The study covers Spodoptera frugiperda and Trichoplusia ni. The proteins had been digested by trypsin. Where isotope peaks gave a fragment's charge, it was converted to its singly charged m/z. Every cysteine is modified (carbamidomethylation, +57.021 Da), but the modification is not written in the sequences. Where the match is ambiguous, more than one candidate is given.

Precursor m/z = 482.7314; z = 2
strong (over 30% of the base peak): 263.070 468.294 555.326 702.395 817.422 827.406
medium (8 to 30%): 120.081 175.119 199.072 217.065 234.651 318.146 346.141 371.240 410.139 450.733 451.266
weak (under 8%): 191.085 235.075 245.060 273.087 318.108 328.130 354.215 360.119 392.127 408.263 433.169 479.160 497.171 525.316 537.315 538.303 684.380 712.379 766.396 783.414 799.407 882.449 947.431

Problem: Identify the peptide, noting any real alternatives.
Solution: M(+15.99)DFSPPVR
Match confidence: 99%

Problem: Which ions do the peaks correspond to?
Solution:
m/z 120.081: Imm-F
m/z 175.119: y1
m/z 199.072: b2-CH4SO
m/z 234.651: y4++
m/z 235.075: a2
m/z 245.060: b2-H2O
m/z 263.070: b2
m/z 346.141: b3-CH4SO
m/z 354.215: y3-NH3
m/z 371.240: y3
m/z 392.127: b3-H2O
m/z 410.139: b3
m/z 433.169: b4-CH4SO
m/z 450.733: parent-CH4SO++
m/z 451.266: y4-NH3
m/z 468.294: y4
m/z 479.160: b4-H2O
m/z 497.171: b4
m/z 537.315: y5-H2O
m/z 538.303: y5-NH3
m/z 555.326: y5
m/z 684.380: y6-H2O
m/z 702.395: y6
m/z 799.407: y7-H2O
m/z 817.422: y7